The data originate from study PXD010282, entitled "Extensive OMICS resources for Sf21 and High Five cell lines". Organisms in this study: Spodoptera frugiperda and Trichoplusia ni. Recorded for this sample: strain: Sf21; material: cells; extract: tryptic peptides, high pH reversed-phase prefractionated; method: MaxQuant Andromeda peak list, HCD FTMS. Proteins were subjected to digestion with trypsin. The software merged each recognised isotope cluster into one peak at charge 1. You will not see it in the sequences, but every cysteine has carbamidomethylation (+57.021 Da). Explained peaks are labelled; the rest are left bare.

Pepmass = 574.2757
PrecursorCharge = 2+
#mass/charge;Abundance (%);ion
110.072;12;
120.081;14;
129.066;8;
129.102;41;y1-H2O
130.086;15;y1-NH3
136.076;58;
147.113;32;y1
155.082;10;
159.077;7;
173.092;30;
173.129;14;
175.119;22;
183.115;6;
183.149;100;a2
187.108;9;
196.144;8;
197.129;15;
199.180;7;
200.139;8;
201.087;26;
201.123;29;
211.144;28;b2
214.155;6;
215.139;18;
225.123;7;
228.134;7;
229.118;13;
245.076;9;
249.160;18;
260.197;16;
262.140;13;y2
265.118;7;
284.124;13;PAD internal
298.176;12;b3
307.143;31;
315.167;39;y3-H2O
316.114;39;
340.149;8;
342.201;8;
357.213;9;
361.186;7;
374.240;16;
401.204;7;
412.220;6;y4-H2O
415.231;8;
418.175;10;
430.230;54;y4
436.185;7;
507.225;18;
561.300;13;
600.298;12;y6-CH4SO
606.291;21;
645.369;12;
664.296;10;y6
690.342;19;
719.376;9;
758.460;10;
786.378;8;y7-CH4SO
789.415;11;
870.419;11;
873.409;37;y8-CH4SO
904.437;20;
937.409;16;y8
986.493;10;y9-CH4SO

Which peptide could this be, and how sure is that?
PLSWSM(+15.99)PADK
Posterior probability: 98%
Other possibilities: -